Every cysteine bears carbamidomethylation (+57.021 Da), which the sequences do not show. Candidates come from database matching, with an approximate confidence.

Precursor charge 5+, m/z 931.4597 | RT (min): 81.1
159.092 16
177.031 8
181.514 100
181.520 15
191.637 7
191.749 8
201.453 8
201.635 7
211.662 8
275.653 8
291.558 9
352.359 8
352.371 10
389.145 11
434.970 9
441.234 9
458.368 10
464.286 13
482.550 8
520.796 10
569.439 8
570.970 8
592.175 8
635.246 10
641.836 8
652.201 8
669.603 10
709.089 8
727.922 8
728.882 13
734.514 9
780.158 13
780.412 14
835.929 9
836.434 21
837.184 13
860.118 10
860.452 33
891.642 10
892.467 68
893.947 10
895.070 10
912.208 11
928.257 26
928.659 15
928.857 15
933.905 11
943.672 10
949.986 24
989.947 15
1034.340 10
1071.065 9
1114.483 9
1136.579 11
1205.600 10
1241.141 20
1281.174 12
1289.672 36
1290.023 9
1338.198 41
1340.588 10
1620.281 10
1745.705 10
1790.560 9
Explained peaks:
m/z 159.09: immonium W
m/z 389.15: b3
m/z 441.23: int PTEL
m/z 464.29: y4
m/z 635.25: b5-18
m/z 728.88: y12(2+)
m/z 835.93: y14(2+)
m/z 860.12: y22(3+)
m/z 892.47: y23(3+)
m/z 949.99: y16(2+)
m/z 989.95: b16(2+)
m/z 1241.14: y21(2+)
m/z 1289.67: y22(2+)
m/z 1338.20: y23(2+)
Proposed peptides: {"WSDYTVEFHFPEPTELPPPLMQLIDVDFKYPGREDFGLK": "60%"}
Measured neutral mass: 4652.262 Da

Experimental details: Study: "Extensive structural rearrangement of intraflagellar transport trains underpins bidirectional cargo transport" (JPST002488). In terms of species, the sample is from Chlamydomonas reinhardtii. Deciliated cilia cross-linked in situ with 1 mM DSSO, acetone precipitated, reduced, alkylated, digested with trypsin/LysC, C18 desalted, fractionated by Superdex 30 size exclusion chromatography; Orbitrap Eclipse LC-MS with FAIMS at several compensation voltages. Recorded for this sample: strain: CC-4422 (dhc1b-3, mt+); genotype: dhc1b-3 temperature-sensitive dynein-2 heavy chain mutant; material: cilia; treatment: 34 °C for 10 hours, in situ DSSO cross-linking; medium: Tris-acetate-phosphate (TAP); extract: DSSO cross-linked peptides, size exclusion chromatography fraction; fraction: SEC B2. enzyme=trypsin. Which instrument? Orbitrap Eclipse.